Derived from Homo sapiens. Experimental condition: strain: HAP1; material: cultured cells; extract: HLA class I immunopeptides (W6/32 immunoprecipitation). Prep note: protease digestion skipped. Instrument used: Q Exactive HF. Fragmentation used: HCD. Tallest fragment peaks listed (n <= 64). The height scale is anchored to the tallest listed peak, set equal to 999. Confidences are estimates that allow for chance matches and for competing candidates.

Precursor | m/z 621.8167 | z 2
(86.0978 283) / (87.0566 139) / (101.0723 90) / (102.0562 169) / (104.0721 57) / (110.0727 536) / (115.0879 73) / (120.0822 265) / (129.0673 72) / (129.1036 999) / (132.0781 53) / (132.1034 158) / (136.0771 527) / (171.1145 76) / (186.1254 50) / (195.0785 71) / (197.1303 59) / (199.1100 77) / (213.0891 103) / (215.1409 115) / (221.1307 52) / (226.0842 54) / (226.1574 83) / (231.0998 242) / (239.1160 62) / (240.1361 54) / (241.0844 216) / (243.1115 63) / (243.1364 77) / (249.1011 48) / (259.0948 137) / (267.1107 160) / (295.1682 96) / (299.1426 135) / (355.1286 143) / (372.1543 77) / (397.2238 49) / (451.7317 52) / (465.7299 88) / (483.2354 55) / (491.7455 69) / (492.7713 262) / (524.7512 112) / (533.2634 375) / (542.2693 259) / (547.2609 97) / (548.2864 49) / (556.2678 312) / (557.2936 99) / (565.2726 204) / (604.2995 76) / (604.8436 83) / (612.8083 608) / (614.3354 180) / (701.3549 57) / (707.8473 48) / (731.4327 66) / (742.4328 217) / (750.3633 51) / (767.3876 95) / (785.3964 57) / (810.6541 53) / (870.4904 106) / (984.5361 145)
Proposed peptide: EENQKRYYL
Probability: 99%
Molecular formula: C55H83N15O18 | Monoisotopic mass: 1241.6041 Da | Error: +11.9 ppm | Matched intensity: 49% | Bond coverage: 8 of 8 | From protein: ATPase family AAA domain-containing protein 2 (ATAD2, Q6PL18) | Location: 288-296 | Protein's organism: Homo sapiens | Neutral mass: 1241.619 Da
Ion assignments: 86.0978 = imm(L/I), 87.0566 = imm(N), 101.0723 = imm(Q), 102.0562 = a(1)+, 132.1034 = y(1)+, 136.0771 = imm(Y), 231.0998 = a(2)+, 241.0844 = b(2)-H2O+, 243.1115 = int. NQ, 259.0948 = b(2)+, 295.1682 = y(2)+, 355.1286 = b(3)-H2O+, 372.1543 = int. ENQ, 465.7299 = b(7)-H2O++, 483.2354 = int. RYY, 492.7713 = y(7)++, 547.2609 = b(8)-H2O++, 548.2864 = y(8)-H2O++, 556.2678 = b(8)++, 557.2936 = y(8)++, 612.8083 = p-H2O++, 614.3354 = y(4)+, 742.4328 = y(5)+, 767.3876 = b(6)-H2O+, 785.3964 = b(6)+, 870.4904 = y(6)+, 984.5361 = y(7)+